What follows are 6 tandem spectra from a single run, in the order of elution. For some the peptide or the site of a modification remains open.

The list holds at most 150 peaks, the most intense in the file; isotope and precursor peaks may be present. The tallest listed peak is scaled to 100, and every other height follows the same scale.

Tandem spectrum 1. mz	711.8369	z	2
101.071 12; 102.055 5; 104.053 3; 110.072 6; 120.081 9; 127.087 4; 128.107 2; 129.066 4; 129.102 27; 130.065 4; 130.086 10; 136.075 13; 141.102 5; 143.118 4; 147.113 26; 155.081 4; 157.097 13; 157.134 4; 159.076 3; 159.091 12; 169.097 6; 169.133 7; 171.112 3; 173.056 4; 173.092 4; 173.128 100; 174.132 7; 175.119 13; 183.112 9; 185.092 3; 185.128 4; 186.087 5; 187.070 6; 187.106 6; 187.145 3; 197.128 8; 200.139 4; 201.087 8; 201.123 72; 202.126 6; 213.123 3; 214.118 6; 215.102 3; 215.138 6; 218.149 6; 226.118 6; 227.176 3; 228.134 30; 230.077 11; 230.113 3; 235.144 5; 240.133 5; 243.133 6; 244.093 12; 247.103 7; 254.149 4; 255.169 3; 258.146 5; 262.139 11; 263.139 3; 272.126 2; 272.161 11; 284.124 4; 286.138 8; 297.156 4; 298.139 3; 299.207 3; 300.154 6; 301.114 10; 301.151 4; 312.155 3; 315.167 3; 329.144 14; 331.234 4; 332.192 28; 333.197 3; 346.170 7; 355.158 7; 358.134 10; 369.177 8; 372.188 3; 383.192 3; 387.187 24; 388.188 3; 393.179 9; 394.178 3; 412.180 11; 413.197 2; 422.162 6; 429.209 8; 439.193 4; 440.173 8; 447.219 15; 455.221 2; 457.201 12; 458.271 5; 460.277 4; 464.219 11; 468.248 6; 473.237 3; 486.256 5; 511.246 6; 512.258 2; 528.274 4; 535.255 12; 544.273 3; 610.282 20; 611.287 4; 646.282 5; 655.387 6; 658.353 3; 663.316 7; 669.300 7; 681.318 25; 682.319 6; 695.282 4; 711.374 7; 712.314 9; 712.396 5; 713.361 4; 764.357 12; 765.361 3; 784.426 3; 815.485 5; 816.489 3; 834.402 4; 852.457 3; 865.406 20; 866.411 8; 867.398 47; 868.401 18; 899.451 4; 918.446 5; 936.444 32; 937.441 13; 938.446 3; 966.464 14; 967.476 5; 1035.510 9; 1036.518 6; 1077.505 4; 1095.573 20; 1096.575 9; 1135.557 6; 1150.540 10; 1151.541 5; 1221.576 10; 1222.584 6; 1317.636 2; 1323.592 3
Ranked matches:
#1 VGGDQVWAYN[+0.9840]GQK - high, 99%
Explained intensity: 30%
Bond coverage: 11 of 12
Observed mass: 1421.659 Da
Labelled peaks:
101.071 immonium Q
129.102 a2
130.086 y1-NH3
136.075 immonium Y
147.113 y1
157.097 b2
159.091 immonium W
214.118 b3
230.077 int GGD
258.146 y2-NH3
301.114 int GDQ
301.151 a4
315.167 y3-NH3
329.144 b4
332.192 y3
333.197 y3+i
358.134 int GGDQ
429.209 y4-H2O
439.193 b5-H2O
440.173 b5-NH3
447.219 y4
457.201 b5
610.282 y5
611.287 y5+i
681.318 y6
682.319 y6+i
867.398 y7
868.401 y7+i
966.464 y8
1077.505 y9-NH3
1323.592 y12

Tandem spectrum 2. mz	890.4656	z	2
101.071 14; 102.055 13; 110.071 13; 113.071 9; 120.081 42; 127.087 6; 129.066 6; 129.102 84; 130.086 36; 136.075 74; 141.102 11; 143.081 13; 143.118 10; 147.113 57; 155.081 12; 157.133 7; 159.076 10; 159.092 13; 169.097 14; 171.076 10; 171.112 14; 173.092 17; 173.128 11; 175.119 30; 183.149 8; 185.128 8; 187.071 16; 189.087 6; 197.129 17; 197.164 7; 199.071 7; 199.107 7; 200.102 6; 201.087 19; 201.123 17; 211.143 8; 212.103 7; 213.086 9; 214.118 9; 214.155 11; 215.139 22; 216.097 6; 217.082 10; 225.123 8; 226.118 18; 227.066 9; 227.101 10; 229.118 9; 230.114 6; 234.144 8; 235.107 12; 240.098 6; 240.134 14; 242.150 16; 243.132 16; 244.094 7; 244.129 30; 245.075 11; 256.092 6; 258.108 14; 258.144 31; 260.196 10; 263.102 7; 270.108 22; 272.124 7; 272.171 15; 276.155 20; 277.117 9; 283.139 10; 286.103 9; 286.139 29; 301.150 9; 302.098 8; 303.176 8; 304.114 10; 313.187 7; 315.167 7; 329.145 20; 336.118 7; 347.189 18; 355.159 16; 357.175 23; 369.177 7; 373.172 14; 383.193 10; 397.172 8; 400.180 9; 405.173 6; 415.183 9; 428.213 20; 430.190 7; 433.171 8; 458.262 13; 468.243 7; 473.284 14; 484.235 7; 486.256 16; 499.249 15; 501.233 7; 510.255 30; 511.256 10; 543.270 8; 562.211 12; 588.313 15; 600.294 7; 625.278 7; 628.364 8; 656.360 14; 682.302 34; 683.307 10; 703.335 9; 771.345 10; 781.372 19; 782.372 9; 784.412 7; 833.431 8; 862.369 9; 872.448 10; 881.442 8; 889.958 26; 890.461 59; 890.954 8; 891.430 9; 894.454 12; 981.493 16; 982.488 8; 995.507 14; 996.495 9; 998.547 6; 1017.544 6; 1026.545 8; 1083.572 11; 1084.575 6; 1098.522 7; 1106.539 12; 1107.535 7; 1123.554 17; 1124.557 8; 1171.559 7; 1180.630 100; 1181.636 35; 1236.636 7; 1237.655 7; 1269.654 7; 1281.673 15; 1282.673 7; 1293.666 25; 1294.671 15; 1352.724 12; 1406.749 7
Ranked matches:
#1 KDEIGIQTLVGDYAEK via the M+1 peak - high, 99%
Explained intensity: 41%
Bond coverage: 14 of 15
Observed mass: 1778.917 Da (M+1 peak)
Labelled peaks:
101.071 immonium Q
102.055 immonium E
129.102 y1-H2O
130.086 y1-NH3
136.075 immonium Y
147.113 y1
226.118 b2-H2O
227.101 b2-NH3
244.129 b2
258.144 y2-H2O
272.124 int VGD
276.155 y2
336.118 int GDY
347.189 y3
355.159 b3-H2O
373.172 b3
415.183 int DEIG
458.262 a4
468.243 b4-H2O
486.256 b4
510.255 y4
511.256 y4+i
543.270 b5
625.278 y5
628.364 a6
656.360 b6
682.302 y6
683.307 y6+i
781.372 y7
782.372 y7+i
784.412 b7
881.442 parent-NH3(2+)
889.958 parent(2+)
890.461 parent(2+)+i
894.454 y8
995.507 y9
998.547 b9
1106.539 y10-NH3
1107.535 y10-NH3+i
1123.554 y10
1124.557 y10+i
1236.636 y11
1269.654 b12
1293.666 y12
1294.671 y12+i
1406.749 y13

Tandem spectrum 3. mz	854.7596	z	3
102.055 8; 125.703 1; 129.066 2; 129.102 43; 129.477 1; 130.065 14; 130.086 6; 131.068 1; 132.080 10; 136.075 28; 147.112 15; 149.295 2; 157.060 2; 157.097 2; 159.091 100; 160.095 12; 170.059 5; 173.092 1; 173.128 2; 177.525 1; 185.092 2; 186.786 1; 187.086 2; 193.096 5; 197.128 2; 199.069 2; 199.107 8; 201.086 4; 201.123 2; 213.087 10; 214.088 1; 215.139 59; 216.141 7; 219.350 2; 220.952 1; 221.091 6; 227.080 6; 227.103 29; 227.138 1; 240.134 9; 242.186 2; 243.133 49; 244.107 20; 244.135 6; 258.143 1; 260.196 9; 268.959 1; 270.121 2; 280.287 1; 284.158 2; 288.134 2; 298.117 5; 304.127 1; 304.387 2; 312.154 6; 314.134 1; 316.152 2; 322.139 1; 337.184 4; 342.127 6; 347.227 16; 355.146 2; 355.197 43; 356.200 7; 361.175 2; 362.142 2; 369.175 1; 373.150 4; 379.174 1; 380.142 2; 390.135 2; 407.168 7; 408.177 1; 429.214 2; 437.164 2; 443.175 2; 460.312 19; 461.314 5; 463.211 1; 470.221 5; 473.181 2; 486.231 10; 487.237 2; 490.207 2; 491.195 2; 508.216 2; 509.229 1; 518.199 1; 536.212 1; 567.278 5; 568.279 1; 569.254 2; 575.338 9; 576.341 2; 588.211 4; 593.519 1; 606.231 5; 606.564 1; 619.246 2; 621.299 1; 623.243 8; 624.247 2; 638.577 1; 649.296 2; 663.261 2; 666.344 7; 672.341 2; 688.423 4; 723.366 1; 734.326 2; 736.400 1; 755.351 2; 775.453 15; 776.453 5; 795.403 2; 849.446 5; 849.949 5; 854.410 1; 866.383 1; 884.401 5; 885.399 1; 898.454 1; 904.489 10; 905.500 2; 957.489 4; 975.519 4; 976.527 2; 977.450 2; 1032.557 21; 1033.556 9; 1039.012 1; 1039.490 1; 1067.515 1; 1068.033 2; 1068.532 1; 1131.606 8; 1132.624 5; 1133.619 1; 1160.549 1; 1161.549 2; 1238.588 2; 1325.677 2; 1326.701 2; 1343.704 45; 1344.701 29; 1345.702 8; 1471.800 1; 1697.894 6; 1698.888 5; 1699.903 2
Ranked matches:
#1 IEWGYTDPENP[+15.9949]LVGAESIDLSLK - low, 60%
#2 IEWGYTDP[+15.9949]ENPLVGAESIDLSLK - very low, 10%
Observed mass: 2561.257 Da
Labelled peaks under the best match:
102.055 immonium E
129.066 int GA
129.102 y1-H2O
130.086 y1-NH3
136.075 immonium Y
147.112 y1
157.097 int VG
159.091 immonium W
160.095 immonium W+i
173.092 int AE-CO
173.128 int SI-CO
185.092 int DP-CO
193.096 int GY-CO
199.107 int PE-CO
201.086 int AE
201.123 int SI
213.087 int DP
214.088 int DP+i
215.139 a2
216.141 a2+i
221.091 int GY
227.103 int PE
227.138 int P[+15.9949]L
242.186 y2-H2O
243.133 b2
244.107 int WG
244.135 b2+i
260.196 y2
304.127 int GYT-H2O
314.134 int TDP
316.152 int SID
322.139 int GYT
342.127 int DPE
347.227 y3
373.150 int EWG
380.142 int YTD
407.168 int WGY
429.214 b3
437.164 int GYTD
443.175 int TDPE
460.312 y4
461.314 y4+i
470.221 int ENP[+15.9949]L
486.231 b4
487.237 b4+i
508.216 int WGYT
536.212 int EWGY
567.278 int PENP[+15.9949]L
568.279 int PENP[+15.9949]L+i
575.338 y5
576.341 y5+i
621.299 a5
649.296 b5
666.344 int PENP[+15.9949]LV
688.423 y6
736.400 y14(2+)
775.453 y7
776.453 y7+i
849.446 y16(2+)
849.949 y16(2+)+i
898.454 y17-NH3(2+)
904.489 y8
905.500 y8+i
957.489 y18(2+)
975.519 y9
976.527 y9+i
1032.557 y10
1033.556 y10+i
1039.012 y19(2+)
1067.515 y20(2+)
1131.606 y11
1160.549 y21(2+)
1471.800 y14
1697.894 y16
1698.888 y16+i
1699.903 y16+2i

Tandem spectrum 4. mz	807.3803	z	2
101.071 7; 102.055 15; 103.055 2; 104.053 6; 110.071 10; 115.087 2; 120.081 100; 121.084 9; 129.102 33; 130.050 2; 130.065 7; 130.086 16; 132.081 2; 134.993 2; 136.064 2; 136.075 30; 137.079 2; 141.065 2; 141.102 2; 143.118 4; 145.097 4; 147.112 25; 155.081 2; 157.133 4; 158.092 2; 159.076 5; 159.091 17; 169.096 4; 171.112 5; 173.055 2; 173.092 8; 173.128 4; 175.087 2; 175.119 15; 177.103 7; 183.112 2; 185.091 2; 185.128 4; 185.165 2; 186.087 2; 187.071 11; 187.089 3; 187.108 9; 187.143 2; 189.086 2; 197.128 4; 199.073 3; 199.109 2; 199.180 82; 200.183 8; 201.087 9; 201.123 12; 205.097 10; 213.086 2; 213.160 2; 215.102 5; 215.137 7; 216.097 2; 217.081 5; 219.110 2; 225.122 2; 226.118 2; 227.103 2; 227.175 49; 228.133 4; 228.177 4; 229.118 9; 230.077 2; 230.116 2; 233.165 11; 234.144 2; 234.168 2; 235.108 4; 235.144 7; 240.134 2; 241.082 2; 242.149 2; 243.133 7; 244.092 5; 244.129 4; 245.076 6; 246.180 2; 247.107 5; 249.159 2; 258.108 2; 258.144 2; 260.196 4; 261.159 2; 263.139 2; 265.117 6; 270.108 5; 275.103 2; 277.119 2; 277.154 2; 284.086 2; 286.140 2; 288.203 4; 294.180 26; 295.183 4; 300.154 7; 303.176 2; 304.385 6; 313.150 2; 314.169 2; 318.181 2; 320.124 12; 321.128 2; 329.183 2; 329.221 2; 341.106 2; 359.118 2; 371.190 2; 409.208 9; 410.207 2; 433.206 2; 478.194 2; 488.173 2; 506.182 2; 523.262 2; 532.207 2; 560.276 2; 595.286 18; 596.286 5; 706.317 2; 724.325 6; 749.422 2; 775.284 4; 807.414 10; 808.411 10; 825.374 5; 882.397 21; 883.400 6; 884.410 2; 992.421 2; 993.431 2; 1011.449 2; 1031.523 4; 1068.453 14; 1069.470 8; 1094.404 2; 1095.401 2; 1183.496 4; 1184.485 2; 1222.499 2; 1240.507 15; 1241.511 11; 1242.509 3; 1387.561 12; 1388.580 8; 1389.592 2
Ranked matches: none found
Observed mass: 1612.746 Da

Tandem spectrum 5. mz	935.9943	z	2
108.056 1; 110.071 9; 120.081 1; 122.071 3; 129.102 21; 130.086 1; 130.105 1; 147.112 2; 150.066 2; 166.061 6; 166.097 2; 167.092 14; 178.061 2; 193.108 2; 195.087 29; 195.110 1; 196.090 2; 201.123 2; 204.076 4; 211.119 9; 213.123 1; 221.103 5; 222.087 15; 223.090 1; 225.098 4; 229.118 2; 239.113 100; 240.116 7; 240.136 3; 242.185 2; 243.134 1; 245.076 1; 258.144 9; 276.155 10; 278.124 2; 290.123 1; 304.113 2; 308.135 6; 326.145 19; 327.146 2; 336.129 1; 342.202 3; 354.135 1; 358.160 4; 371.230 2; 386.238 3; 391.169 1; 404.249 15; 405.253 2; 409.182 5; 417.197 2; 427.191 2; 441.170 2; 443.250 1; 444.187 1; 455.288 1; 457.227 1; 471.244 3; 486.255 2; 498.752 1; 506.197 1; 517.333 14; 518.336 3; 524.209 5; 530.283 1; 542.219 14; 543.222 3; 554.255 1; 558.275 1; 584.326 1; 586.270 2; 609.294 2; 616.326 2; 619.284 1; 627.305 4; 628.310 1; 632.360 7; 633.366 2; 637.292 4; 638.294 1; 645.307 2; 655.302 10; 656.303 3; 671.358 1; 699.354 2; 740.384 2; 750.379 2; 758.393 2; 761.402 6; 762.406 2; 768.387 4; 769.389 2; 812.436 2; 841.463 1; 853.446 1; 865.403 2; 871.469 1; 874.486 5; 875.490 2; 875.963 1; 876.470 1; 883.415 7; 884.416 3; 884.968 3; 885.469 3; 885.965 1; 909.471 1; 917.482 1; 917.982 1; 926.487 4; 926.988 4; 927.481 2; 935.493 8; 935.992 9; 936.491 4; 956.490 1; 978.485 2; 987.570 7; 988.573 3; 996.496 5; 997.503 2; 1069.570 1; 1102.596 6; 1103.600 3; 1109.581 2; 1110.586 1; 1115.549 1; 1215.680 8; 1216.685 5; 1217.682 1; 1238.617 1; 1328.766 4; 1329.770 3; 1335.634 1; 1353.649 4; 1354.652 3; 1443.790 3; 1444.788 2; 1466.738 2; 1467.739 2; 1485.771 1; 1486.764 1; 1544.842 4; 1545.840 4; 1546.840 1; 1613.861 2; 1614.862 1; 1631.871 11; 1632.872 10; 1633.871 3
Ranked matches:
#1 THSTDILDLLEDLKEK via the M+1 peak - low, 50%
#2 THSTDILDLLEDIKEK via the M+1 peak - low, 50%
Observed mass: 1869.974 Da (M+1 peak)
Labelled peaks under the best match:
110.071 immonium H
129.102 y1-H2O
130.086 y1-NH3
130.105 y1-H2O+i
147.112 y1
201.123 int DI-CO
211.119 a2
221.103 b2-H2O
225.098 int HS
229.118 int DI
239.113 b2
240.116 b2+i
242.185 int LK
243.134 int LE
245.076 int ED
258.144 y2-H2O
276.155 y2
304.113 int STD
308.135 b3-H2O
326.145 b3
327.146 b3+i
342.202 int DIL
358.160 int LED
371.230 int LKE
386.238 y3-H2O
404.249 y3
405.253 y3+i
409.182 b4-H2O
417.197 int STDI
427.191 b4
441.170 int HSTD
443.250 int TDIL
455.288 int ILDL
457.227 int DILD
471.244 int DLLE
486.255 int EDLK
498.752 b9(2+)
517.333 y4
518.336 y4+i
524.209 b5-H2O
542.219 b5
543.222 b5+i
627.305 a6
628.310 a6+i
632.360 y5
633.366 y5+i
637.292 b6-H2O
638.294 b6-H2O+i
655.302 b6
656.303 b6+i
750.379 b7-H2O
761.402 y6
762.406 y6+i
768.387 b7
769.389 b7+i
865.403 b8-H2O
874.486 y7
875.490 y7+i
875.963 y15-H2O(2+)
876.470 y15-H2O(2+)+i
883.415 b8
884.416 b8+i
884.968 y15(2+)
885.469 y15(2+)+i
885.965 y15(2+)+2i
926.487 parent-H2O(2+)
926.988 parent-H2O(2+)+i
927.481 parent-H2O(2+)+2i
935.493 parent(2+)
935.992 parent(2+)+i
936.491 parent(2+)+2i
978.485 b9-H2O
987.570 y8
988.573 y8+i
996.496 b9
997.503 b9+i
1102.596 y9
1103.600 y9+i
1109.581 b10
1110.586 b10+i
1215.680 y10
1216.685 y10+i
1217.682 y10+2i
1238.617 b11
1328.766 y11
1329.770 y11+i
1335.634 b12-H2O
1353.649 b12
1354.652 b12+i
1443.790 y12
1444.788 y12+i
1466.738 b13
1467.739 b13+i
1544.842 y13
1545.840 y13+i
1546.840 y13+2i
1613.861 y14-H2O
1614.862 y14-H2O+i
1631.871 y14
1632.872 y14+i
1633.871 y14+2i

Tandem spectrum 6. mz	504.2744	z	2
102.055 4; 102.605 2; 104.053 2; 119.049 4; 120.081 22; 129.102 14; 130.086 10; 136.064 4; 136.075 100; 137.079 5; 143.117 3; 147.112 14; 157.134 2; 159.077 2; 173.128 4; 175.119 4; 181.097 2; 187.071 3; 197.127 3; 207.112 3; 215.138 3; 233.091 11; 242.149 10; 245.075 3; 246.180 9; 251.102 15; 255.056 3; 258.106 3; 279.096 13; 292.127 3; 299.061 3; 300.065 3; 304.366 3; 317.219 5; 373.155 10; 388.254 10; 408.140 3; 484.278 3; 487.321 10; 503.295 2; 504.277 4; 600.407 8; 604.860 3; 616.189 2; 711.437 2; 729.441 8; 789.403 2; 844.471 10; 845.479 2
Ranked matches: unidentified
Observed mass: 1006.534 Da

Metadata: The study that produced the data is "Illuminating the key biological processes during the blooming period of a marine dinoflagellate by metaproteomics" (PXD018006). This sample is of Prorocentrum donghaiense origin. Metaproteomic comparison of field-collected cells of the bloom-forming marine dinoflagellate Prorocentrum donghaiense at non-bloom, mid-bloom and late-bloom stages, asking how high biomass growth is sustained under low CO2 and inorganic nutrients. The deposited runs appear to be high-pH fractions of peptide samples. Recorded for this sample: material: cells (field phytoplankton); setting: coastal sea, dinoflagellate bloom area; extract: tryptic peptides, high-pH reversed-phase fraction. Protease used: trypsin. Tandem mass spectra were obtained on Q Exactive HF by means of HCD fragmentation.